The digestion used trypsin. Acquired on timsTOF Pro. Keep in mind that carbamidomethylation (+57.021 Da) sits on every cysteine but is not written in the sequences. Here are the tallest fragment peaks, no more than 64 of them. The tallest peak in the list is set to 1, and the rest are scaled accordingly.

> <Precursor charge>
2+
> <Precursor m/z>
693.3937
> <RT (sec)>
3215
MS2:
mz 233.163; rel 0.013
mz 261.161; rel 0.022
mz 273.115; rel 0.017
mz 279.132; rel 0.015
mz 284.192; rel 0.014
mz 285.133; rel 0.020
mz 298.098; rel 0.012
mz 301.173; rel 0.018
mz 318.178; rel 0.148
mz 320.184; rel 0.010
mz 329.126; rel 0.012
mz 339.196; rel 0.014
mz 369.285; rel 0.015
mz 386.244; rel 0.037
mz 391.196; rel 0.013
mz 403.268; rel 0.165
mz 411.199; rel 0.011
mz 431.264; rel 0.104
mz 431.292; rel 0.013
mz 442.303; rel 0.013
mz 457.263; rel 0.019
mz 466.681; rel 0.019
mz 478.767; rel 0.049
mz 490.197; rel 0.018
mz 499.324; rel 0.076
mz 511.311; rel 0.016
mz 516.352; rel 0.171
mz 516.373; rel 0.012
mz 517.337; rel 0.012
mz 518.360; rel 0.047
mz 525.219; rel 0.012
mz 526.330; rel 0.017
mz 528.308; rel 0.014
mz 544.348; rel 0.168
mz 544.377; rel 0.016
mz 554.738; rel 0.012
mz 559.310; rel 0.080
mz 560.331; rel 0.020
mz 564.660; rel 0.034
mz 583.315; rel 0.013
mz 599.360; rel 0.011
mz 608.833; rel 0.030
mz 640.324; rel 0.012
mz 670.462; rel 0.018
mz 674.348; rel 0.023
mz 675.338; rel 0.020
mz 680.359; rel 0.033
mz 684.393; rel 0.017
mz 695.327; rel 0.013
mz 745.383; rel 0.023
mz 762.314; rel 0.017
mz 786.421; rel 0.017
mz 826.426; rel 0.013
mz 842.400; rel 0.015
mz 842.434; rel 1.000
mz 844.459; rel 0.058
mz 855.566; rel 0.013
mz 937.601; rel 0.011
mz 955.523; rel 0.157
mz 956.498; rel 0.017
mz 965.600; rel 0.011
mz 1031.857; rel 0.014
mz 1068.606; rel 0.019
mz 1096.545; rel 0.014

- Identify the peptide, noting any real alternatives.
  LGFLLPADGVLDR (near certain)

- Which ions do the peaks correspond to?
  233.163,int(FL-CO)
261.161,int(FL)
273.115,y_2-NH3
318.178,b_3
403.268,a_4
431.264,b_4
516.352,a_5
526.330,b_5-H2O
544.348,b_5
559.310,y_5
674.348,y_6
684.393,parent-H2O²⁺
745.383,y_7
842.434,y_8
955.523,y_9
1068.606,y_10

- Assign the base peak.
  The ion y_8 gives the peak at m/z 842.434; it corresponds to the last 8 residues (PADGVLDR), charge 1+.